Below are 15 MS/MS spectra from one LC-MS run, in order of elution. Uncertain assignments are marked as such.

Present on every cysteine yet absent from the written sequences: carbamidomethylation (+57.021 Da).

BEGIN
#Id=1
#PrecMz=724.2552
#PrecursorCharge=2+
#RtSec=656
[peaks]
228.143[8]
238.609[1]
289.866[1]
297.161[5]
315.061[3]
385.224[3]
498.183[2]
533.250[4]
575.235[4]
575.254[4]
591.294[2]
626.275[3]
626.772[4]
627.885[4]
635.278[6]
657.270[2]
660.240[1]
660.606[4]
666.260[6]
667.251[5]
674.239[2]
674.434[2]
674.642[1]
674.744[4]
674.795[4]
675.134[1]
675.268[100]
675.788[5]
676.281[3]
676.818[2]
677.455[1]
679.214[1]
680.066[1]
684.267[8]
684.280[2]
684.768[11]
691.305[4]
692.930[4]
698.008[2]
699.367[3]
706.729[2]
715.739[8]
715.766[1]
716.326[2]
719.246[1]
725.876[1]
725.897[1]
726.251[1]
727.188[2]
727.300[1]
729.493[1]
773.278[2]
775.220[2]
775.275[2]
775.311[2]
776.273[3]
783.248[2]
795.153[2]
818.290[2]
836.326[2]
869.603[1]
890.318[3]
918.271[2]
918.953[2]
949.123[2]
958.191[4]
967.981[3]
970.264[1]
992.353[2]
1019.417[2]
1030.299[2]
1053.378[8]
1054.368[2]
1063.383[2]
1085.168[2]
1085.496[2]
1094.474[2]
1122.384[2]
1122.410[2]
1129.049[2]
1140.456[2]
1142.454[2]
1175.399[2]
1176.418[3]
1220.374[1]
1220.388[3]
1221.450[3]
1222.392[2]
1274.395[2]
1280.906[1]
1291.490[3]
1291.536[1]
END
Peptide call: RAS[Phospho]YDY[Phospho]NQDR
Conf.: 99%
Calculated mass: 1446.4966 Da | Error: -0.5 ppm | Matched intensity: 41% | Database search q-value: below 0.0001
Annotated peaks: 228.143 b(2) | 575.254 b(5)-H3PO4 | 675.268 precursor-H3PO4++ | 715.739 precursor-NH3++ | 775.275 y(5) | 818.290 b(6)-H3PO4 | 890.318 y(6) | 1030.299 b(7) | 1053.378 y(7) | 1122.384 y(8)-H3PO4 | 1175.399 b(9)-H3PO4 | 1220.374 y(8) | 1274.395 y(9)-NH3

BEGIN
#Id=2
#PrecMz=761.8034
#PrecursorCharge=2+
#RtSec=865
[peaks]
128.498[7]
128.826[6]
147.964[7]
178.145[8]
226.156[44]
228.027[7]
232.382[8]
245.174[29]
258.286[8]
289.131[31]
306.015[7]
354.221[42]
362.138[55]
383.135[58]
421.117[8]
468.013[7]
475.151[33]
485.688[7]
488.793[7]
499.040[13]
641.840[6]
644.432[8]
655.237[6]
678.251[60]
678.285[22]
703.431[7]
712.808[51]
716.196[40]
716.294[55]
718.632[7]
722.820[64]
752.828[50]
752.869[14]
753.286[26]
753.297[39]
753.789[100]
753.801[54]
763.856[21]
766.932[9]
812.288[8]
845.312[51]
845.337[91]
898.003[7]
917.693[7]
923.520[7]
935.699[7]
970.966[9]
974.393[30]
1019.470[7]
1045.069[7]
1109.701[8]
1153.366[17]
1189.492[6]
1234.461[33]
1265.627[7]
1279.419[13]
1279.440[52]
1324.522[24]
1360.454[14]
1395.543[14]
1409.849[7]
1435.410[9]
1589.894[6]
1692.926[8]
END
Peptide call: KCEMETEY[Phospho]QPK
Conf.: 90%
Calculated mass: 1521.5881 Da | Error: +2.7 ppm | Matched intensity: 33%
Annotated peaks: 226.156 y(2)-H2O | 289.131 b(2) | 362.138 int. MET | 421.117 int. CEM | 678.251 b(5) | 712.808 precursor-H3PO4++ | 753.286 precursor-NH3++ | 845.337 y(6) | 974.393 y(7) | 1234.461 y(9) | 1279.440 b(9)

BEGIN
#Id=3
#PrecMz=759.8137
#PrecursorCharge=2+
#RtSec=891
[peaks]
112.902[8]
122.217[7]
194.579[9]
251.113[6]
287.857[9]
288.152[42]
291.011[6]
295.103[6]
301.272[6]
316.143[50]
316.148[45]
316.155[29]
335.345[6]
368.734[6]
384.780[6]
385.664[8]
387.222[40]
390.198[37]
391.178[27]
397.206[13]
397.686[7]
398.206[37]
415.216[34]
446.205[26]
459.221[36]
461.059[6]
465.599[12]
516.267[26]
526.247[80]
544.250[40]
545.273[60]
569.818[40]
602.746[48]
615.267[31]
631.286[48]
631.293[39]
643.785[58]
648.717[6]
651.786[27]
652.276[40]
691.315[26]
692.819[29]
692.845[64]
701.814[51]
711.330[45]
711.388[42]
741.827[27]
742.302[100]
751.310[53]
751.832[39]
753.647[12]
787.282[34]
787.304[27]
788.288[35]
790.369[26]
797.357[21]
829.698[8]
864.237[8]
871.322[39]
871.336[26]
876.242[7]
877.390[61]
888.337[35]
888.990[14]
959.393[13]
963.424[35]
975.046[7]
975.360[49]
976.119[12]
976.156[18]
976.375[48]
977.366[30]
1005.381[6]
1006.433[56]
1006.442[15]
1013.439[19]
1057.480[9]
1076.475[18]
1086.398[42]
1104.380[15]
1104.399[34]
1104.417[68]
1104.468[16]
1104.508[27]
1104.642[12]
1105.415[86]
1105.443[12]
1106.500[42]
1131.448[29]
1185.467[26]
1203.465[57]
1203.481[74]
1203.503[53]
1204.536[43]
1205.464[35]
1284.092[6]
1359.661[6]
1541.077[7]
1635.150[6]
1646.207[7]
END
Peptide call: SEVVESTTES[Phospho]QDK
Conf.: 98%
Calculated mass: 1517.6134 Da | Error: -0.4 ppm | Matched intensity: 33%
Annotated peaks: 288.152 a(3) | 316.148 b(3) | 387.222 a(4) | 390.198 y(3) | 397.206 b(4)-H2O | 415.216 b(4) | 459.221 y(4)-H3PO4 | 526.247 b(5)-H2O | 631.293 b(6) | 651.786 y(11)++ | 751.310 precursor-NH3++ | 787.282 y(6) | 790.369 y(7)-H3PO4 | 871.322 y(7)-NH3 | 877.390 y(8)-H3PO4 | 888.337 y(7) | 975.360 y(8) | 1006.433 y(9)-H3PO4 | 1086.398 y(9)-H2O | 1104.417 y(9) | 1185.467 y(10)-H2O | 1203.481 y(10)

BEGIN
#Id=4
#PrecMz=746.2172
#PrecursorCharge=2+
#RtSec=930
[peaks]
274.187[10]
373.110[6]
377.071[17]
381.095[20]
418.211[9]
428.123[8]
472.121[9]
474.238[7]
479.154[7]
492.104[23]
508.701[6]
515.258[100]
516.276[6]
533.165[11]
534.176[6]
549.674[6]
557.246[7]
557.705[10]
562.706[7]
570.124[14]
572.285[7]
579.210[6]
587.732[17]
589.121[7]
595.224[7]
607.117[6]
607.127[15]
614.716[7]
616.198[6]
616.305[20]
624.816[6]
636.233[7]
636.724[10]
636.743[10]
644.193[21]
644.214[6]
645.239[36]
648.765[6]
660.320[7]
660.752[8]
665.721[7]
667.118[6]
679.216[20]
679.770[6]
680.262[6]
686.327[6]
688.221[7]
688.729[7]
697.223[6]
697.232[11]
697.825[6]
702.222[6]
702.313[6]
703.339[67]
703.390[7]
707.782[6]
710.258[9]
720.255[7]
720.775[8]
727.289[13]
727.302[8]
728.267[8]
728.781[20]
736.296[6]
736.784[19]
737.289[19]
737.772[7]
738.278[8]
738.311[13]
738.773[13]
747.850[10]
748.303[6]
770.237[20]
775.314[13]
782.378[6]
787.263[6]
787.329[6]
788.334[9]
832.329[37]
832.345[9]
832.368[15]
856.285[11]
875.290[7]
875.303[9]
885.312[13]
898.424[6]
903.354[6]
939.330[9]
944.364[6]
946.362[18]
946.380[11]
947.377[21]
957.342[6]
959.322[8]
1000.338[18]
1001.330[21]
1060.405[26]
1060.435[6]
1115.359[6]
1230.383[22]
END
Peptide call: KVMDS[Phospho]DEDDDY[Phospho]
Conf.: 90%
Calculated mass: 1490.4198 Da | Error: +0.1 ppm | Matched intensity: 13% | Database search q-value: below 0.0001
Annotated peaks: 377.071 y(2) | 474.238 b(4) | 492.104 y(3) | 549.674 b(9)-NH3++ | 589.121 y(4)-H2O | 607.127 y(4) | 697.232 precursor-H3PO4++ | 787.329 b(7)-H3PO4 | 885.312 b(7) | 1000.338 b(8) | 1115.359 b(9) | 1230.383 b(10)

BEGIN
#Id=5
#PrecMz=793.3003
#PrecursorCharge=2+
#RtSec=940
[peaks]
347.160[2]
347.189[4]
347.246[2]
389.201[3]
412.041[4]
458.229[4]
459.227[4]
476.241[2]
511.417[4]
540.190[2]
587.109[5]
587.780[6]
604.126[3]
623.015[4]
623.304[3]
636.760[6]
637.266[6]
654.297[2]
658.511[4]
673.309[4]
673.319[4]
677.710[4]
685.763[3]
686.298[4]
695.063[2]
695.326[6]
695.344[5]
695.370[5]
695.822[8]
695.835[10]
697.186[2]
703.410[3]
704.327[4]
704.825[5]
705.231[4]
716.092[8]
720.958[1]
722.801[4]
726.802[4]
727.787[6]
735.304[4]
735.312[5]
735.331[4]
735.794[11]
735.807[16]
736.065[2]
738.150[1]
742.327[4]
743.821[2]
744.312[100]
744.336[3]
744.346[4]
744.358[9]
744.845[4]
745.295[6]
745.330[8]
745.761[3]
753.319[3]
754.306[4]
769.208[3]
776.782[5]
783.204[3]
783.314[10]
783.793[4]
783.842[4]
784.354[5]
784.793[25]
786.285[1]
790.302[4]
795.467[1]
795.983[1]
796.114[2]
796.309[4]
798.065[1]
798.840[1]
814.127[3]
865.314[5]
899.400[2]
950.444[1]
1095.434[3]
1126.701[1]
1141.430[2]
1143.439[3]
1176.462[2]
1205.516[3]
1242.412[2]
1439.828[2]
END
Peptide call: NTS[Phospho]RQES[Phospho]FEAEK
Conf.: 85%
Also possible: NT[Phospho]SRQES[Phospho]FEAEK (prob. 5%)
These differ only in where the modification sits.
Calculated mass: 1584.5858 Da | Error: +0.1 ppm | Matched intensity: 36%
Annotated peaks under the best match: 347.189 y(3) | 458.229 y(4)-H2O | 476.241 y(4) | 623.304 y(5) | 636.760 y(10)-H3PO4++ | 637.266 y(10)-H3PO4++ iso1 | 685.763 y(10)++ | 744.312 precursor-H3PO4++ | 784.793 precursor-NH3++ | 790.302 y(6) | 796.309 b(6) | 865.314 b(7)-H3PO4 | 1141.430 b(9)-H3PO4

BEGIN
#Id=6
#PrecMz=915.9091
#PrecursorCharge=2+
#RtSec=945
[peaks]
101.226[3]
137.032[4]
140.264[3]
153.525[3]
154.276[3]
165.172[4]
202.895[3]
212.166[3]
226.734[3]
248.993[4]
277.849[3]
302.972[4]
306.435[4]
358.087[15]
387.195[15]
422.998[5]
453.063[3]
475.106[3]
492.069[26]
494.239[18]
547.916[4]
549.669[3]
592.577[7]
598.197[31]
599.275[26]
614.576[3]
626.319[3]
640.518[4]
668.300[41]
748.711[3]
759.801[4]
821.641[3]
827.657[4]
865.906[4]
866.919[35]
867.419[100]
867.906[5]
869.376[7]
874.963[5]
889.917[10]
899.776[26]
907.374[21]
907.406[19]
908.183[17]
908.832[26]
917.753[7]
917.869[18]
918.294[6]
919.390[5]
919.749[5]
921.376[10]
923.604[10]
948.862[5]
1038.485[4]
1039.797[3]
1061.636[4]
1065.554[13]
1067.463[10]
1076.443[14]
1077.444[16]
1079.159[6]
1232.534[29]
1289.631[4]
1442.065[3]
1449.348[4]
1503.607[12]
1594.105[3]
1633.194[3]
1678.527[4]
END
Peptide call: TERPDS[Phospho]PAAAPGSGGAPGR
Conf.: 60%
Annotated peaks: 387.195 b(3) | 599.275 b(5) | 668.300 b(6)-H3PO4 | 866.919 precursor-H3PO4++ | 907.406 precursor-NH3++ | 1065.554 y(13) | 1076.443 b(10) | 1077.444 b(10) iso1 | 1232.534 y(14)

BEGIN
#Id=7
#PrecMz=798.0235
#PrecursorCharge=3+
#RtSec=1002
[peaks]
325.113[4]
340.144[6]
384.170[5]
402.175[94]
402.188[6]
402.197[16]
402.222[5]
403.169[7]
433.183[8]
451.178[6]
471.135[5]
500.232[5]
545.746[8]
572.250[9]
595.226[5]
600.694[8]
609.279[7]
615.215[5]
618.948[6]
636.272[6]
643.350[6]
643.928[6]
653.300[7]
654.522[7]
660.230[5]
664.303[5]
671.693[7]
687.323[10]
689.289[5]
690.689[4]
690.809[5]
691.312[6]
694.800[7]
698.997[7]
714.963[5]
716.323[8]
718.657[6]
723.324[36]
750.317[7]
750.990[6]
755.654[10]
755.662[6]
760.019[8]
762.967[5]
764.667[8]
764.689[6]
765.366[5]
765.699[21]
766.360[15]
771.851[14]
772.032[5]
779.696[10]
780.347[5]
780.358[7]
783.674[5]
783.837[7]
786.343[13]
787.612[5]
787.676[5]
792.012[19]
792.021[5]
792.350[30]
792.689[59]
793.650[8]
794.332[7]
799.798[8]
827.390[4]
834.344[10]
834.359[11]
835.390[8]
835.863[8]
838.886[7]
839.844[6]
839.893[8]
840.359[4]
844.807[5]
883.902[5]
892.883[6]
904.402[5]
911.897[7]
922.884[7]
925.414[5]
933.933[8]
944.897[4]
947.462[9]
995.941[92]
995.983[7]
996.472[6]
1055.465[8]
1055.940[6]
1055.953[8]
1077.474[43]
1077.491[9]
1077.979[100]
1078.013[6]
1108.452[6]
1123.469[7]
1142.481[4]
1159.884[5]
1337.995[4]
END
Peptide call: THYPAQQGEYQTHQPVY[Phospho]HK
Conf.: 95%
Calculated mass: 2391.0434 Da | Error: +2.2 ppm | Matched intensity: 47% | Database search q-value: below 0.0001
Annotated peaks: 384.170 b(3)-H2O | 402.175 b(3) | 609.279 y(9)++ | 690.809 y(10)++ | 691.312 y(10)++ iso1 | 723.324 y(5) | 765.366 precursor-H3PO4+++ | 783.837 y(12)++ | 792.021 precursor-H2O+++ | 792.350 precursor-NH3+++ | 792.689 precursor-NH3+++ iso1 | 834.359 y(6)-NH3 | 883.902 b(15)++ | 911.897 y(14)++ | 995.941 y(16)++ | 1077.474 y(17)++ | 1077.979 y(17)++ iso1 | 1123.469 b(18)++

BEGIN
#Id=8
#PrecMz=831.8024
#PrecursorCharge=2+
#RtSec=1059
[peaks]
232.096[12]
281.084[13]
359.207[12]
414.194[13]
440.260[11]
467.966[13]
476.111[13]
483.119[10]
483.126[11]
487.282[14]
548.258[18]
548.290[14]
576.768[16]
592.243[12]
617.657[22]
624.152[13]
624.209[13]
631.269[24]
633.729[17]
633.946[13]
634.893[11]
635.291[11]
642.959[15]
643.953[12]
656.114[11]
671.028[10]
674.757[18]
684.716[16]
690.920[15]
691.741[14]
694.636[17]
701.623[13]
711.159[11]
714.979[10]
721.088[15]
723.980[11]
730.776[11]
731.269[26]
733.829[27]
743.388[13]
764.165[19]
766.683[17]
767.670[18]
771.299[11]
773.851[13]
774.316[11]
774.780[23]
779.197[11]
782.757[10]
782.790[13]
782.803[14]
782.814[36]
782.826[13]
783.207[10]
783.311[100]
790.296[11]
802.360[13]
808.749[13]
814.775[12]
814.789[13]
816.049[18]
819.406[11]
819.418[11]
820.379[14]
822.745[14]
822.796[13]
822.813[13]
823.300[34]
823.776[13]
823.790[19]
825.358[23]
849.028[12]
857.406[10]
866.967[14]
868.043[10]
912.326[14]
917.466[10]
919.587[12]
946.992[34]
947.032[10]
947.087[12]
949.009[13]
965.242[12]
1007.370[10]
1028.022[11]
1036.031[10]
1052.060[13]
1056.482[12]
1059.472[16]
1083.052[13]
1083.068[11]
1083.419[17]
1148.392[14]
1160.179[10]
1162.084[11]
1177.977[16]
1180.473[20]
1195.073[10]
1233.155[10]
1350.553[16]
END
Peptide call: NSNS[Phospho]PPS[Phospho]PSSMNQR
Conf.: 55%
Also possible: NSNS[Phospho]PPSPS[Phospho]SMNQR (prob. 30%); NS[Phospho]NSPPS[Phospho]PSSMNQR (prob. 5%)
These differ only in where the modification sits.
Annotated peaks under the best match: 483.126 b(4) | 548.258 y(4) | 635.291 y(5) | 731.269 y(12)++ | 774.780 y(13)++ | 782.814 precursor-H3PO4++ | 802.360 y(7)-NH3 | 822.796 precursor-H2O++ | 823.300 precursor-NH3++ | 1083.419 y(9) | 1148.392 b(11)-H3PO4 | 1180.473 y(10)

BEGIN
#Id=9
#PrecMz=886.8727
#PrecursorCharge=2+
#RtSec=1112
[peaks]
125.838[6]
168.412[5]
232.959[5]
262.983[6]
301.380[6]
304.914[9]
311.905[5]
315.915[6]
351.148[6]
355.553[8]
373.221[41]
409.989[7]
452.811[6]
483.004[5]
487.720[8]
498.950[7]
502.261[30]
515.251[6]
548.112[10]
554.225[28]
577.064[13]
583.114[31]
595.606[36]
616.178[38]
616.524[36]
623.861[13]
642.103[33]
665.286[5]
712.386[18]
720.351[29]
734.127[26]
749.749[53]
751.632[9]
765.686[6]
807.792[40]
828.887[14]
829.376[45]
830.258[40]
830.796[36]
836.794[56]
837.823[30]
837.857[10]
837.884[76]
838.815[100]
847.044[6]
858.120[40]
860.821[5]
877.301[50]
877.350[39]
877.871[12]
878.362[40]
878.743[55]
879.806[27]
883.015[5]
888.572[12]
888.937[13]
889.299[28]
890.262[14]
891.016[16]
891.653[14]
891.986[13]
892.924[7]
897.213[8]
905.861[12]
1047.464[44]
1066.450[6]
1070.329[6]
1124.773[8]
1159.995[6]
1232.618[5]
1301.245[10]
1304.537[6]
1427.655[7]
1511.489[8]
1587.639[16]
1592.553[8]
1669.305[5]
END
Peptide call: KGSDSDTDAS[Phospho]NLETPR
Conf.: 45%
Also possible: KGSDS[Phospho]DTDASNLETPR (prob. 25%); KGS[Phospho]DSDTDASNLETPR (prob. 15%); KGSDSDT[Phospho]DASNLETPR (prob. 5%)
These differ only in where the modification sits.
Annotated peaks under the best match: 373.221 y(3) | 502.261 y(4) | 837.884 precursor-H3PO4++ | 877.350 b(9) | 877.871 precursor-H2O++ | 878.362 precursor-NH3++ | 1587.639 y(14)

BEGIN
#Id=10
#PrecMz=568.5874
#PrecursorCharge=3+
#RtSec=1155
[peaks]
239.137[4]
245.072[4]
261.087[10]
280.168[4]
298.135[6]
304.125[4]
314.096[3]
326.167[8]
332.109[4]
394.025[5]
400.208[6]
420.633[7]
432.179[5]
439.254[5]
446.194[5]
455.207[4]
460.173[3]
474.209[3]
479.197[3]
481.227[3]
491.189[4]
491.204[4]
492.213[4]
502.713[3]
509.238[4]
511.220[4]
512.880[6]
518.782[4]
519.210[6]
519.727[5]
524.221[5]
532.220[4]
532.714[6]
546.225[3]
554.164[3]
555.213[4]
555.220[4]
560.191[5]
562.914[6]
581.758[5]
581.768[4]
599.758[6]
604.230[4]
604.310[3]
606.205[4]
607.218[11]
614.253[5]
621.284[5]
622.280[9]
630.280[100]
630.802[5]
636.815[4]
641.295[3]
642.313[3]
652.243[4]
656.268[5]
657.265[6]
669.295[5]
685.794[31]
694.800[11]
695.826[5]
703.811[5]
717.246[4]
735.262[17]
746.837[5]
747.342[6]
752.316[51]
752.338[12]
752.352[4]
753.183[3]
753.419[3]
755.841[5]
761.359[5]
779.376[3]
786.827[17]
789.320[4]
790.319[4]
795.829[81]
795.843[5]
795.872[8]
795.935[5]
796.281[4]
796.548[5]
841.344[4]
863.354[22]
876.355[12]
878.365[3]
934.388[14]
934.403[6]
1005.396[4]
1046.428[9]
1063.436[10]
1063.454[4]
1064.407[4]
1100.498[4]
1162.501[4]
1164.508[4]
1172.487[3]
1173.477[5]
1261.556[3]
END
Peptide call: LSDEPVEAKEDY[Phospho]TK
Conf.: 99%
Calculated mass: 1702.7339 Da | Error: +3.8 ppm | Matched intensity: 51% | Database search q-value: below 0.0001
Annotated peaks: 298.135 b(3)-H2O | 314.096 int. SDE-H2O | 332.109 int. SDE | 432.179 y(6)++ | 491.189 y(3) | 532.220 y(8)++ | 562.914 precursor-NH3+++ | 581.758 y(9)++ | 630.280 y(10)++ | 685.794 y(11)-H2O++ | 694.800 y(11)++ | 717.246 y(5)-H2O | 735.262 y(5) | 752.316 y(12)++ | 752.352 b(7)-H2O | 786.827 y(13)-H2O++ | 795.829 y(13)++ | 863.354 y(6) | 934.388 y(7) | 1063.436 y(8) | 1162.501 y(9)

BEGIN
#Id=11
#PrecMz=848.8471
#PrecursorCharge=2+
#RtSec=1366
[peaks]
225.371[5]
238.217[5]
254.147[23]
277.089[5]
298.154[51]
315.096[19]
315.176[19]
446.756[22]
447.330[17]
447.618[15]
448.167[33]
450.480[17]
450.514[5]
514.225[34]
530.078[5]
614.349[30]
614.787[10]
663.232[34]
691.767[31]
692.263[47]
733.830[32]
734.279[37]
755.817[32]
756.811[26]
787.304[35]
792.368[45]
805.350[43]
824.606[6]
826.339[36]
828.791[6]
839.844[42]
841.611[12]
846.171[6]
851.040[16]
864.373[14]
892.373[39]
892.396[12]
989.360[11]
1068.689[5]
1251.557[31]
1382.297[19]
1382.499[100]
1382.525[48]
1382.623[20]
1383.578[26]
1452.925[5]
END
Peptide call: WKPDYDSAASEY[Phospho]GK
Conf.: 90%
Calculated mass: 1695.6818 Da | Error: -1.3 ppm | Matched intensity: 41%
Annotated peaks: 298.154 b(2)-NH3 | 315.176 b(2) | 663.232 y(5) | 691.767 y(12)++ | 692.263 y(12)++ iso1 | 734.279 y(6) | 755.817 y(13)++ | 787.304 y(7)-H2O | 805.350 b(6) | 839.844 precursor-H2O++ | 892.373 b(7) | 989.360 y(9)-H2O | 1382.525 y(12)

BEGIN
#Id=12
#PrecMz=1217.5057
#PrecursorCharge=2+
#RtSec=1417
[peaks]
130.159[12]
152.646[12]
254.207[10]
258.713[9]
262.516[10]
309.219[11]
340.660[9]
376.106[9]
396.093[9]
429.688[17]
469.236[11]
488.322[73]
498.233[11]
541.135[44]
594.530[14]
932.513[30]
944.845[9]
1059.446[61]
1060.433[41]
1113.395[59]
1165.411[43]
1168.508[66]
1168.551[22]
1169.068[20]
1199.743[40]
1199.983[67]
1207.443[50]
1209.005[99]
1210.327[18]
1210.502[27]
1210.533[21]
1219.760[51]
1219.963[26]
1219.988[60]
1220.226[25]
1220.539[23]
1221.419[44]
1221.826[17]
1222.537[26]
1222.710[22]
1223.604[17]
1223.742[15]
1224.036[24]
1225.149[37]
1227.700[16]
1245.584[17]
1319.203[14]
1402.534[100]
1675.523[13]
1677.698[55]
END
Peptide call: WQPDTEEEY[Phospho]EDSSGNVVNKK
Conf.: 60%
Annotated peaks: 488.322 y(4) | 932.513 y(9) | 1060.433 y(18)++ | 1168.508 precursor-H3PO4++ | 1209.005 precursor-NH3++ | 1677.698 y(14)

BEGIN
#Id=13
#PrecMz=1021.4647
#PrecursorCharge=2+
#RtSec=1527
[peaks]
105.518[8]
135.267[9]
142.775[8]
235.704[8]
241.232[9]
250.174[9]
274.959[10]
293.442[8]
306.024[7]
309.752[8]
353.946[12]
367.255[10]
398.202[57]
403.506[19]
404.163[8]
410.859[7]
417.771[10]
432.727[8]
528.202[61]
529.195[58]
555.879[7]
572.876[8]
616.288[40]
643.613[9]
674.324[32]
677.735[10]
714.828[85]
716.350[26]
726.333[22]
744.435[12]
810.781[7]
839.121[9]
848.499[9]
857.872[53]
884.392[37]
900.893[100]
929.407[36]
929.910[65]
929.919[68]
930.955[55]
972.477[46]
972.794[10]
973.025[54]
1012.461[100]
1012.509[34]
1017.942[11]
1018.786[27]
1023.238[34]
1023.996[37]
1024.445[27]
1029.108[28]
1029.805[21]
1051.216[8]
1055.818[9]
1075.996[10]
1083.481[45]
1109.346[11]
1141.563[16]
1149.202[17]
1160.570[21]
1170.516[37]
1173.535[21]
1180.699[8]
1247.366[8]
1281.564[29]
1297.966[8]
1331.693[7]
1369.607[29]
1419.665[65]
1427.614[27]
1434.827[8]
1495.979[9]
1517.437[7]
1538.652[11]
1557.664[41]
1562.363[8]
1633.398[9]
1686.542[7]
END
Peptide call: AIGSASEGAQSSLQEVY[Phospho]HK
Conf.: 90%
Calculated mass: 2040.9154 Da | Error: -0.3 ppm | Matched intensity: 29%
Annotated peaks: 616.288 b(7) | 726.333 b(9)-H2O | 900.893 y(16)++ | 929.407 y(17)++ | 929.910 y(17)++ iso1 | 972.477 precursor-H3PO4++ | 1012.461 precursor-H2O++ | 1083.481 y(8) | 1170.516 y(9) | 1281.564 y(10)-NH3 | 1369.607 y(11) | 1538.652 y(13)-NH3

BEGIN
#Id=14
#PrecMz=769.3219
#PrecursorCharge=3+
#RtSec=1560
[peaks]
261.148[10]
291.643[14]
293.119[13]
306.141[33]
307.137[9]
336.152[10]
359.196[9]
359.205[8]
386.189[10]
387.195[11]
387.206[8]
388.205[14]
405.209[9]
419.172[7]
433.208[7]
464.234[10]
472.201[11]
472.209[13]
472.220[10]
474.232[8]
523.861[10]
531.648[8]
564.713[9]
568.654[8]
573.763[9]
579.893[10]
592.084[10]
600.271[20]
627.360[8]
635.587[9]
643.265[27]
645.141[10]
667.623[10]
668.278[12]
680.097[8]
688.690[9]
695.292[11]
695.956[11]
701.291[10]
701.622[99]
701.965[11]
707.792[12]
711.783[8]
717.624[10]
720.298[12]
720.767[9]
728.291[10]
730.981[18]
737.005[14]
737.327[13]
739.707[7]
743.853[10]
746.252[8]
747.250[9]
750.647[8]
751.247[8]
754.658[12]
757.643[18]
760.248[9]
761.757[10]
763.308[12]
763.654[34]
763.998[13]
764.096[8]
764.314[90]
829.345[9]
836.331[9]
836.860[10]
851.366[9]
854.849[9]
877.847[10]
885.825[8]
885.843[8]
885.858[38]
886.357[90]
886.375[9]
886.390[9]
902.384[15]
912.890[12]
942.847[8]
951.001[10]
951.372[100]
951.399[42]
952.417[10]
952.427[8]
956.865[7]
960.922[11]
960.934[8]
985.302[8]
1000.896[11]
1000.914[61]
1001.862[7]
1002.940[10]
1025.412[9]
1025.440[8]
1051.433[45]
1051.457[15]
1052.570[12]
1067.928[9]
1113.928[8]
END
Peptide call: GFTVMNENERY[Phospho]DAVQHCR
Conf.: 90%
Calculated mass: 2304.9406 Da | Error: +1.4 ppm | Matched intensity: 31% | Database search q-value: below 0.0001
Annotated peaks: 306.141 b(3) | 387.206 b(4)-H2O | 405.209 b(4) | 472.209 y(3) | 564.713 y(8)++ | 600.271 y(4) | 701.291 y(16)+++ | 763.308 precursor-H2O+++ | 763.654 precursor-NH3+++ | 764.314 y(11)++ | 885.858 y(13)++ | 942.847 y(14)-NH3++ | 951.372 y(14)++ | 1000.914 y(15)++ | 1051.433 y(16)++

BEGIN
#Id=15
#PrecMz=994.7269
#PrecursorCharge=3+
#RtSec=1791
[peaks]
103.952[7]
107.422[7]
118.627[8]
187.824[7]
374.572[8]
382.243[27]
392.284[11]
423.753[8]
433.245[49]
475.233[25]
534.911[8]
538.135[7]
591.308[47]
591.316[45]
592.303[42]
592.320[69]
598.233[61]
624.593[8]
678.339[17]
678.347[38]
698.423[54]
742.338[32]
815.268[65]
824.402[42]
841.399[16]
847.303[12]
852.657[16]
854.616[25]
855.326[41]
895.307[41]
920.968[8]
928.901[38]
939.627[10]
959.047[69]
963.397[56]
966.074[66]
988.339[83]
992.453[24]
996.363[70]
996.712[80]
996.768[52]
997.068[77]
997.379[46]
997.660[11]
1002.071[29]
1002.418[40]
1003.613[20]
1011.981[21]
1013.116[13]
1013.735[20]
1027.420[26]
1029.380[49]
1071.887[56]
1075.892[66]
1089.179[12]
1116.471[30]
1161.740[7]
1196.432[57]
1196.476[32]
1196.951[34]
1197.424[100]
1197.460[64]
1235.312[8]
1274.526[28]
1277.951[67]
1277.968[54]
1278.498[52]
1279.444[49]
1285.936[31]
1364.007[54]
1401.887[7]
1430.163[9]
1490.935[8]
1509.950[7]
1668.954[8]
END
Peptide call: SAVAVYSY[Phospho]SCEGPEEESEDDSHLEGR
Conf.: 25%
Also possible: SAVAVYSYSCEGPEEESEDDS[Phospho]HLEGR (prob. 15%); SAVAVYSYSCEGPEEES[Phospho]EDDSHLEGR (prob. 15%)
These differ only in where the modification sits.
Annotated peaks under the best match: 591.316 b(6) | 678.347 b(7) | 1196.432 y(20)++ | 1277.968 y(21)++

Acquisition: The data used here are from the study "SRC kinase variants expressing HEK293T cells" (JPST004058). The analysed material came from Homo sapiens. Experimental condition: strain: HEK293T; material: cell lysate; extract: TiO2 phosphopeptide enrichment. The protease here was trypsin.